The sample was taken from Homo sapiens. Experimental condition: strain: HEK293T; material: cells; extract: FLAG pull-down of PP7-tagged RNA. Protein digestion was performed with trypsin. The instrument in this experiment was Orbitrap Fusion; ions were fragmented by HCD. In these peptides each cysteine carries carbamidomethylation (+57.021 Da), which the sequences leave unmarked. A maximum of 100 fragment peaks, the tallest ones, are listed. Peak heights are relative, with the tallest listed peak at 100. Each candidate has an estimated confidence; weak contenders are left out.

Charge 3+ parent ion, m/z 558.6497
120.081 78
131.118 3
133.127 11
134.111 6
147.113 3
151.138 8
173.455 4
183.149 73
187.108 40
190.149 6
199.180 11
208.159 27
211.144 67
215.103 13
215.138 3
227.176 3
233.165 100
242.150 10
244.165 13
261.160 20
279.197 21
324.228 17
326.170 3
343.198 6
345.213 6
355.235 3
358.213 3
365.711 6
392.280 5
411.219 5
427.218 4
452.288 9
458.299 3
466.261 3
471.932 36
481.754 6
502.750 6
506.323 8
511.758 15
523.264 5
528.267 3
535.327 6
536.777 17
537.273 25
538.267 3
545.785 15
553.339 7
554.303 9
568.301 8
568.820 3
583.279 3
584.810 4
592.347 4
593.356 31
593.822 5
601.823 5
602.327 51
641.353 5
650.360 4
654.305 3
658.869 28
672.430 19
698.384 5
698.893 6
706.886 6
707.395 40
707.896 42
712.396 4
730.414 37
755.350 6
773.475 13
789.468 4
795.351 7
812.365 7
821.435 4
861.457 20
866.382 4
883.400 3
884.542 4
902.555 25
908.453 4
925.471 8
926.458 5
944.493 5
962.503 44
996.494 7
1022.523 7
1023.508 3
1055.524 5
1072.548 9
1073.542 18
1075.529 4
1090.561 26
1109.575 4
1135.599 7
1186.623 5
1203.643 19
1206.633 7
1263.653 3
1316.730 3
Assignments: 151.138 = y1, 208.159 = y2, 279.197 = y3, 392.280 = y4, 506.323 = y5, 593.356 = y6, 730.414 = y7, 365.711 = y7++, 861.457 = y8, 962.503 = y9, 481.754 = y9++, 1090.561 = y10, 545.785 = y10++, 1203.643 = y11, 602.327 = y11++, 1316.730 = y12, 658.869 = y12++, 707.395 = y13++, 471.932 = y13+++, 261.160 = b2, 358.213 = b3, 584.810 = b10++, 133.127 = y1-H2O, 134.111 = y1-NH3, 190.149 = y2-H2O, 944.493 = y9-H2O, 1072.548 = y10-H2O, 1073.542 = y10-NH3, 536.777 = y10-H2O++, 537.273 = y10-NH3++, 1186.623 = y11-NH3, 650.360 = y12-NH3++, 233.165 = a2, 183.149 = int. PL-CO, 199.180 = int. LI-CO, 211.144 = int. PL, 227.176 = int. LI, 242.150 = int. IQ, 324.228 = int. PLI, 343.198 = int. IQT, 355.235 = int. LIQ, 452.288 = int. PLIQ, 553.339 = int. PLIQT, 120.081 = immonium F, 707.896 = y13++ 13C
Sequence: LFPLIQTMHSNLAGK(+4.03)
Reliability: firm, 99%
Lower-ranked matches: none
Mods: a SILAC label on K15 | Chemical formula: C76H120[2H]4N20O20S | Bonds covered: 13 of 14 | Organism: Homo sapiens | Precursor neutral mass: 1672.927 Da | Stretches of unproven order: L1-F2